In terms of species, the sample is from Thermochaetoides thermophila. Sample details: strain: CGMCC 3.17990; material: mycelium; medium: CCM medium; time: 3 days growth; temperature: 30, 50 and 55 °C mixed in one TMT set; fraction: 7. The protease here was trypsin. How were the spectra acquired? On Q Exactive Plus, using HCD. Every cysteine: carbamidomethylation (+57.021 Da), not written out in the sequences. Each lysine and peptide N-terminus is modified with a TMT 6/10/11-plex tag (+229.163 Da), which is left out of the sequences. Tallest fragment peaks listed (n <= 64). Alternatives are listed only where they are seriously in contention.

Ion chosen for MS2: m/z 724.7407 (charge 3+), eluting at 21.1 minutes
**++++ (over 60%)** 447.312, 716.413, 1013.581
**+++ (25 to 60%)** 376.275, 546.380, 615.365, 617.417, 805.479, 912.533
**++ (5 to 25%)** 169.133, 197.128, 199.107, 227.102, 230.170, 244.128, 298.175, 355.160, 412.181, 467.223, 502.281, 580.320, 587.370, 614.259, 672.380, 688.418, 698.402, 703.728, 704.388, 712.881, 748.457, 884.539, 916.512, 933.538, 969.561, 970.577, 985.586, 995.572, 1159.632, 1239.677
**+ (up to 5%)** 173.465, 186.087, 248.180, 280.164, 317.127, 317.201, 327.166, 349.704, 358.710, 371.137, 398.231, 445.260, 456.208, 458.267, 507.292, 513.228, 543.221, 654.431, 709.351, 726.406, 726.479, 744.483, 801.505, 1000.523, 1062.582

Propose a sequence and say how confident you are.
SQGLTPVTPEQGMAVAK (firm, 99%)

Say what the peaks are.
169.133 is int. PV-CO, 186.087 is int. QG, 197.128 is int. PV, 199.107 is int. TP, 227.102 is int. PE, 230.170 is tag ion, 280.164 is int. TPV-H2O, 298.175 is int. TPV, 317.127 is int. QGM, 317.201 is b1, 355.160 is int. PEQ, 376.275 is y1, 412.181 is int. PEQG, 445.260 is b2, 447.312 is y2, 456.208 is int. TPEQ, 502.281 is b3, 543.221 is int. PEQGM, 546.380 is y3, 580.320 is y9++, 587.370 is a4, 614.259 is int. PEQGMA, 615.365 is b4, 617.417 is y4, 688.418 is a5, 698.402 is b5-H2O, 716.413 is b5, 748.457 is y5, 805.479 is y6, 884.539 is a7, 912.533 is b7, 916.512 is y7-NH3, 933.538 is y7, 985.586 is a8, 995.572 is b8-H2O, 1013.581 is b8, 1062.582 is y8, 1159.632 is y9, 1239.677 is b10